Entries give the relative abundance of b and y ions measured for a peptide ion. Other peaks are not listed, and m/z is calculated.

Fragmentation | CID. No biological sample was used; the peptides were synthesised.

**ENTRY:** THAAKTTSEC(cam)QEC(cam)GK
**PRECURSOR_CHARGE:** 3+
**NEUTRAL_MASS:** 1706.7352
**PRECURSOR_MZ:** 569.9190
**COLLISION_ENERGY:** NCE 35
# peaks
735.322 | 10000 y13++;
699.803 | 1600 y12++;
239.114 | 1400 b2;
781.297 | 1000 y6;
310.151 | 600 b3;
664.284 | 600 y11++;
549.713 | 500 y9++;
364.165 | 400 y3;
621.266 | 400 y5;
493.208 | 300 y4;
997.371 | 300 y8;
1098.419 | 300 y9;
311.137 | 200 y5++;
356.193 | 200 b7++;
381.188 | 200 b4;
391.152 | 200 y6++;
464.230 | 200 b9++;
499.189 | 200 y8++;
509.283 | 200 b5;
672.796 | 200 b12++;
711.378 | 200 b7;
910.339 | 200 y7;
1199.467 | 200 y10;
204.134 | 100 y2;
399.709 | 100 b8++;
608.275 | 100 b11++

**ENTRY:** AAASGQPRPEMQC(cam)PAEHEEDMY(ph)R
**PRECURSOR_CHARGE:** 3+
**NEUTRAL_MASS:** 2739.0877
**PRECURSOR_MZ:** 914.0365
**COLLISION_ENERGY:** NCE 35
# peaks
549.189 | 10000 y3;
1127.939 | 9470 y17++;
1096.520 | 9044 b11;
678.750 | 8405 y10++;
1059.360 | 6384 y7;
1356.493 | 4894 y10;
530.184 | 4681 y7++;
974.425 | 4468 b18++;
1384.610 | 4468 b13;
888.315 | 4361 y13++;
1079.413 | 3831 y16++;
739.385 | 3725 b8;
664.216 | 3512 y4;
1224.579 | 3192 b12;
965.480 | 3086 b10;
758.765 | 2766 y11++;
1038.947 | 2766 b19++;
1263.995 | 2766 y20++;
1681.742 | 2553 b16;
793.259 | 2447 y5;
1220.479 | 2340 y19++;
1001.362 | 2234 y15++;
692.808 | 2127 b13++;
1299.514 | 2021 y21++;
1259.440 | 1809 y9;
630.224 | 1596 y9++;
741.335 | 1383 b14++;
486.231 | 1170 b6;
836.437 | 1170 b9;
841.375 | 1170 b16++;
1161.980 | 1064 b21++;
922.301 | 958 y6;
1188.403 | 851 y8;
1552.699 | 851 b15;
418.149 | 745 y2;
612.793 | 638 b12++;
301.151 | 426 b4;
397.133 | 426 y5++;
583.283 | 426 b7;
594.705 | 426 y8++;
1516.523 | 426 y11;
370.196 | 319 b8++;
358.172 | 213 b5;
952.836 | 213 y14++;
1481.662 | 213 b14;
483.244 | 106 b10++

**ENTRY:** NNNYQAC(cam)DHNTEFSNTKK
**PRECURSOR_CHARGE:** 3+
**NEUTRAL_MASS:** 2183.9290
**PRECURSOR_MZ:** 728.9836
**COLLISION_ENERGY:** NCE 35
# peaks
921.907 | 10000 y15++;
978.929 | 8706 y16++;
776.346 | 5649 y13++;
840.376 | 4236 y14++;
980.353 | 2471 b8;
740.828 | 1412 y12++;
603.299 | 1294 y10++;
506.199 | 1059 b4;
229.093 | 588 b2;
343.136 | 588 b3;
660.813 | 588 y11++;
577.330 | 353 y5;
853.441 | 353 y7;
1019.919 | 353 b17++;
1035.950 | 353 y17++;
490.298 | 235 y4;
534.770 | 235 y9++;
634.258 | 235 b5;
705.295 | 235 b6;
954.489 | 235 y8;
955.872 | 235 b16++;
1205.591 | 235 y10;
427.224 | 118 y7++;
905.348 | 118 b15++;
1068.532 | 118 y9

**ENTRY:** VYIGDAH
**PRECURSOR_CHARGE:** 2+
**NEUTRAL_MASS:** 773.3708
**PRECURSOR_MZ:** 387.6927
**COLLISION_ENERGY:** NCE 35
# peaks
512.246 | 10000 y5;
263.139 | 5498 b2;
399.162 | 2300 y4;
376.223 | 1400 b3;
675.310 | 500 y6;
227.114 | 400 y2;
548.271 | 300 b5;
342.141 | 200 y3

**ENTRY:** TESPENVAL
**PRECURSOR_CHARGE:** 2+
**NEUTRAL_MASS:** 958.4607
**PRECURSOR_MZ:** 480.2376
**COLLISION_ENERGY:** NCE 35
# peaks
828.373 | 10000 b8;
757.336 | 7552 b7;
415.182 | 4888 b4;
203.139 | 3555 y2;
658.268 | 2000 b6;
642.346 | 1555 y6;
302.207 | 1111 y3;
416.250 | 1111 y4;
231.098 | 889 b2;
318.130 | 889 b3;
544.225 | 667 b5;
729.378 | 667 y7;
545.293 | 444 y5

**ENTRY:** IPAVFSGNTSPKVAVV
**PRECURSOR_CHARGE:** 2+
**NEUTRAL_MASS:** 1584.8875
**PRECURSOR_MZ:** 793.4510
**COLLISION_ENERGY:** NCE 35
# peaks
734.912 | 10000 b15++;
685.377 | 6602 b14++;
974.494 | 5698 b10;
612.408 | 5400 y6;
1205.652 | 3899 y12;
649.859 | 3601 b13++;
736.909 | 3101 y15++;
699.440 | 2800 y7;
1058.584 | 2800 y11;
1369.747 | 2300 b14;
528.318 | 1899 b5;
887.462 | 1899 b9;
971.552 | 1801 y10;
529.796 | 1700 y11++;
457.769 | 1600 y9++;
688.383 | 1500 y14++;
672.372 | 1400 b7;
1199.642 | 1100 b12;
381.250 | 900 b4;
600.325 | 900 b12++;
615.350 | 900 b6;
914.531 | 900 y9;
387.260 | 800 y4;
1298.710 | 800 b13;
786.414 | 700 b8;
1304.721 | 700 y13;
282.181 | 600 b3;
1375.758 | 600 y14;
515.355 | 500 y5;
1071.547 | 500 b11;
400.747 | 400 y8++;
603.330 | 300 y12++;
800.488 | 300 y8;
486.280 | 200 y10++;
1468.816 | 200 b15

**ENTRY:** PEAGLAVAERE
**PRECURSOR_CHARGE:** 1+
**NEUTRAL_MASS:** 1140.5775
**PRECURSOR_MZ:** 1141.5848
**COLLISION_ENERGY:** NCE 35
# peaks
915.489 | 10000 y9;
994.532 | 2400 b10;
539.282 | 600 b6;
638.351 | 500 b7;
838.430 | 400 b9;
844.452 | 400 y8;
787.431 | 300 y7;
468.245 | 200 b5;
504.241 | 200 y4;
603.310 | 200 y5;
674.347 | 200 y6;
709.388 | 200 b8;
1044.532 | 200 y10

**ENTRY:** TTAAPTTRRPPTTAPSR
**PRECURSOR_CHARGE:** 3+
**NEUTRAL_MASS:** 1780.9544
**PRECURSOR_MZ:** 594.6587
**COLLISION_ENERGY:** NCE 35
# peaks
478.767 | 10000 b9++;
790.437 | 9902 y15++;
826.442 | 9902 y8;
804.429 | 7300 b16++;
527.294 | 5200 b10++;
719.400 | 3999 y13++;
531.289 | 3799 y5;
712.386 | 3401 b14++;
413.725 | 3301 y8++;
760.913 | 3301 b15++;
575.820 | 3000 b11++;
569.826 | 2600 y10++;
491.775 | 2100 y9++;
956.527 | 1801 b9;
729.389 | 1600 y7;
175.119 | 1500 y1;
274.140 | 1500 b3;
345.177 | 1400 b4;
359.204 | 1400 y3;
430.241 | 1400 y4;
632.336 | 1300 y6;
203.103 | 1200 b2;
365.198 | 1100 y7++;
543.277 | 1100 b6;
676.868 | 1100 b13++;
626.344 | 800 b12++;
754.918 | 800 y14++;
316.672 | 700 y6++;
442.230 | 700 b5;
800.426 | 700 b8;
620.349 | 300 y11++;
644.325 | 300 b7;
982.543 | 200 y9;
180.106 | 100 y3++;
840.961 | 100 y16++

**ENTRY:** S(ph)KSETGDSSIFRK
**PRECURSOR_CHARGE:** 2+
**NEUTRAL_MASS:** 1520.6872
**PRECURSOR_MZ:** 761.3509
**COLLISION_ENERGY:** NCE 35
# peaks
737.430 | 10000 y6;
677.852 | 5098 y12++;
613.804 | 4299 y11++;
1226.601 | 3701 y11;
785.271 | 3401 b7;
688.298 | 3301 b12++;
1139.569 | 3000 y10;
1010.527 | 2600 y9;
909.479 | 1400 y8;
563.366 | 1200 y4;
450.282 | 1100 y3;
296.101 | 700 b2;
670.244 | 700 b6;
852.457 | 600 y7;
303.214 | 500 y2;
512.175 | 400 b4;
570.288 | 400 y10++;
610.248 | 400 b11++;
650.398 | 400 y5;
505.767 | 200 y9++;
1072.419 | 200 b10;
335.626 | 100 b6++;
1219.488 | 100 b11